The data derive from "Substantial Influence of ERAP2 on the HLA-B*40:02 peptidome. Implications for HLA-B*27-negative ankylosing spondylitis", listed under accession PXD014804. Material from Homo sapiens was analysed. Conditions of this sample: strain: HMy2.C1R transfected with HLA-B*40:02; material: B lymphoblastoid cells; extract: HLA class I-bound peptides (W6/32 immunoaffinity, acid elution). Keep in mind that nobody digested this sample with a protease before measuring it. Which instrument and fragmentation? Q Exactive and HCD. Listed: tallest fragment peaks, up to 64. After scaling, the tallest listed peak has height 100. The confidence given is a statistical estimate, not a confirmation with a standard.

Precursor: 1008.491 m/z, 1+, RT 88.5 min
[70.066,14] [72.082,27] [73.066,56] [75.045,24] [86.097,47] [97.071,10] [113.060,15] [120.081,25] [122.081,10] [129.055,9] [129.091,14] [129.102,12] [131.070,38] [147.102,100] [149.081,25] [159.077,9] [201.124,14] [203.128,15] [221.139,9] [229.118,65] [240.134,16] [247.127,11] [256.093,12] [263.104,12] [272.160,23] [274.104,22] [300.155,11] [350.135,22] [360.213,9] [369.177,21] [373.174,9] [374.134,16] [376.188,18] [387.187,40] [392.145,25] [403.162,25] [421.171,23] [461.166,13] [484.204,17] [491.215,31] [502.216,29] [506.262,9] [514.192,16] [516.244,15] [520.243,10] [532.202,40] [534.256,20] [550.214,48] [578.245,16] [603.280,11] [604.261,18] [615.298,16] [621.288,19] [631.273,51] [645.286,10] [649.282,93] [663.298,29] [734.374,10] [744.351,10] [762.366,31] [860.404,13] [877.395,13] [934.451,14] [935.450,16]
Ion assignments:
247.13  y_2
360.21  y_3
229.12  b_2
376.19  b_3
491.22  b_4
578.25  b_5
649.28  b_6
762.37  b_7
877.40  b_8
615.30  y_6-H2O
631.27  b_6-H2O
744.35  b_7-H2O
201.12  a_2
621.29  a_6
734.37  a_7
256.09  int(DSA-H2O)
272.16  int(SAI)
274.10  int(DSA)
300.16  int(AID)
350.14  int(FDS)
374.13  int(EFD-H2O)
387.19  int(DSAI)
392.15  int(EFD)
421.17  int(FDSA)
72.08  immonium V
86.10  immonium L/I
120.08  immonium F
Possible sequences:
  VEFDSAIDL (0.99)
Modifications: none
Theoretical neutral mass: 1007.4811 Da
Bonds covered: 7 of 8
Observed mass: 1007.484 Da
Residues the ladder does not order: V1-E2